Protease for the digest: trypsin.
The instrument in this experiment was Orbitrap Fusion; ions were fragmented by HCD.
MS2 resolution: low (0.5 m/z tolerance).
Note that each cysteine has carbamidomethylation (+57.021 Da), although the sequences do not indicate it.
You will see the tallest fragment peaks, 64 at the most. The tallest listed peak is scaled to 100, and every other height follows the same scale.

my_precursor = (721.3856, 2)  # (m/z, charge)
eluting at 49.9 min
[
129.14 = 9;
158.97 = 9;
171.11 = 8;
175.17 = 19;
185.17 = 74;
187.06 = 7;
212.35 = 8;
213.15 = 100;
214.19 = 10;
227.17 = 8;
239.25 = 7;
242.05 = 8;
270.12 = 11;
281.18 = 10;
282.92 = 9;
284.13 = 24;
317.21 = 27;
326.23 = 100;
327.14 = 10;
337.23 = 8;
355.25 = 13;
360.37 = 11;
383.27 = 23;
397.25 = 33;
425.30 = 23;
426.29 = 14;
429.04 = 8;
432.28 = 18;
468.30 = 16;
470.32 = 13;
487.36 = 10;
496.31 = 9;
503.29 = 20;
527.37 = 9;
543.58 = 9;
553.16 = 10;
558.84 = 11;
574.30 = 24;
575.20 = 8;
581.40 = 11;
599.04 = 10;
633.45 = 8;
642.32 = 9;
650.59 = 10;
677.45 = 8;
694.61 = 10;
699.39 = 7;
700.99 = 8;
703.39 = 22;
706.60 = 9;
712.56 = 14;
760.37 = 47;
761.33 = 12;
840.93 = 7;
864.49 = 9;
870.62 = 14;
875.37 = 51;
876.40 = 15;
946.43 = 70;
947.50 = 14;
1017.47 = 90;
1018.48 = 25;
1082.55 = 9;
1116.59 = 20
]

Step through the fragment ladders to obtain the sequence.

The precursor m/z of 721.3856 at charge 2+ translates to a neutral mass of 1440.757 Da.

Reading from the C-terminal end, the y series starts at water plus a proton (19.018):
y1 175.17: +156.15 = R
y3 317.21: +142.04 = a gap consistent with A + A
y4 432.28: +115.07 = D
y5 503.29: +71.01 = A
y6 574.30: +71.01 = A
y7 703.39: +129.09 = E
y8 760.37: +56.98 = G
y9 875.37: +115.00 = D
y10 946.43: +71.06 = A
y11 1017.47: +71.04 = A
y12 1116.59: +99.12 = V
The whole peptide (MH+) lies 325.17 above the last y ion, matching an unassigned stretch

b ions in order from the N-terminus, measured from a proton (1.007):
b2 213.15: +212.14 = possibly D + P, or L/I + V
b3 326.23: +113.08 = L/I
b4 425.30: +99.07 = V
b5 496.31: +71.01 = A

These singly charged ions give only part of the sequence: [212.14]LVAADGEAAD[142.04]R. L = Leu or Ile.

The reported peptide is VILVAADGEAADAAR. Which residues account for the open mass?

The gap of 212.14 is VI, calculated 212.152.
The gap of 142.04 is AA, calculated 142.074.
Calculated mass 1440.757 Da; observed 1440.757 Da.

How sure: 0.99
Peak identities: y1 = 175.17 | a2 = 185.17 | b2 = 213.15 | y3 = 317.21 | b3 = 326.23 | a4 = 397.25 | b4 = 425.30 | y4 = 432.28 | a5 = 468.30 | b5 = 496.31 | y5 = 503.29 | y12(2+) = 558.84 | y6 = 574.30 | y6+i = 575.20 | y7 = 703.39 | prec-H2O(2+) = 712.56 | y8 = 760.37 | y8+i = 761.33 | y9 = 875.37 | y9+i = 876.40 | y10 = 946.43 | y10+i = 947.50 | y11 = 1017.47 | y11+i = 1018.48 | y12 = 1116.59